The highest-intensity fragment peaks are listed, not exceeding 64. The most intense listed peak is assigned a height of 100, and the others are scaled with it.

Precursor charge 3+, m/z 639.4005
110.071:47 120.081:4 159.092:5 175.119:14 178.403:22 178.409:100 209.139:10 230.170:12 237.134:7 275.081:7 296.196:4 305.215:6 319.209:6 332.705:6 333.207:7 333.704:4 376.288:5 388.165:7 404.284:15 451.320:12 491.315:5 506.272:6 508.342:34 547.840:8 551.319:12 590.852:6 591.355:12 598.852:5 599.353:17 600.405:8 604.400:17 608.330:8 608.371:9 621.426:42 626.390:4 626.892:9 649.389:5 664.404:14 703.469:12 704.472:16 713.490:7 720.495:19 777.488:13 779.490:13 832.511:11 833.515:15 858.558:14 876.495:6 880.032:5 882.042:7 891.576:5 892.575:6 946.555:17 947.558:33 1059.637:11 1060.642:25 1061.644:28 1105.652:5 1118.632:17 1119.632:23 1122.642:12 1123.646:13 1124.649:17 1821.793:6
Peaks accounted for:
y1: 451.320
y2: 508.342
y3: 621.426
y4: 720.495
b1: 404.284
b2: 491.315
b3: 604.400
b4: 703.469
b5: 832.511
b6: 946.555
b7: 1059.637
b8^2: 598.852
a1: 376.288
immonium H: 110.071
cleaved tag: 305.215
Rank 1: [TMTpro]-VSLVENIHVLGK[TMTpro] [firm]
Mods: a TMTpro tag on the N-terminus and a TMTpro tag on K12; Calculated monoisotopic mass: 1915.1752 Da; Error: +2.3 ppm; Explained intensity: 29%; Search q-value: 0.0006; Source protein: Breast cancer type 2 susceptibility protein (BRCA2, P51587); Protein positions: 2171-2182; Organism: Homo sapiens

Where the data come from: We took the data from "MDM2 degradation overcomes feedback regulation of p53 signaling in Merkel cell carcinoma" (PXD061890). Species: Homo sapiens. Proteins were digested with trypsin. For these measurements the instrument was Orbitrap Fusion Lumos and fragmentation was done by HCD.